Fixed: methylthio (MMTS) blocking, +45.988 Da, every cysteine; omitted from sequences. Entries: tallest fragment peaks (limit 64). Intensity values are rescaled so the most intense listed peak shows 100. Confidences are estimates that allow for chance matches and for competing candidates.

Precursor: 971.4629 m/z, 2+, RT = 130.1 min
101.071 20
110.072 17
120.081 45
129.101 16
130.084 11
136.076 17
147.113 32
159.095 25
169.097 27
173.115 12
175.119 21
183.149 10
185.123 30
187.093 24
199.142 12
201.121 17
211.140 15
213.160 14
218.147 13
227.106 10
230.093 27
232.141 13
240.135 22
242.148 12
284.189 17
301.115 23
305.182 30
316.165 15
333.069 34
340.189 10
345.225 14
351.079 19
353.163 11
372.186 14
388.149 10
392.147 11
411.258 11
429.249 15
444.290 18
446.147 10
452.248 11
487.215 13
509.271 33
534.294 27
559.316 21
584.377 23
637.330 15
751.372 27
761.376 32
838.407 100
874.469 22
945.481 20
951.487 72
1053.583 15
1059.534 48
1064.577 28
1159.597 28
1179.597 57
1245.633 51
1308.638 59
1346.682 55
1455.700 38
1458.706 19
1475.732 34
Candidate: VSANDFEDLLSNQGFSAK
P(correct): 0.99
Mods: none
Molecular formula: C84H128N22O31
Monoisotopic mass: 1940.9116 Da
Error: -0.2 ppm
Intensity explained: 47%
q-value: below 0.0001
Species: Gallus gallus
Precursor neutral mass: 1940.911 Da
Ions assigned: 101.071 is immonium Q, 120.081 is immonium F, 129.101 is y1-H2O, 130.084 is y1-NH3, 147.113 is y1, 169.097 is b2-H2O, 201.121 is y2-NH3, 218.147 is y2, 240.135 is b3-H2O, 301.115 is int(AND), 305.182 is y3, 372.186 is b4, 388.149 is int(SAND), 392.147 is int(DFE), 452.248 is y4, 487.215 is b5, 509.271 is y5, 637.330 is y6, 751.372 is y7, 838.407 is y8, 951.487 is y9, 1064.577 is y10, 1179.597 is y11, 1308.638 is y12, 1455.700 is y13

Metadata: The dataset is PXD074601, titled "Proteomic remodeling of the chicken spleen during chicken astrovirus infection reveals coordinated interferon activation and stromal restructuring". organism=Gallus gallus. Sample details: strain: specific-pathogen-free White Leghorn; material: spleen; time: 4 days post-infection. Proteolysis: trypsin. Instrument = Q Exactive.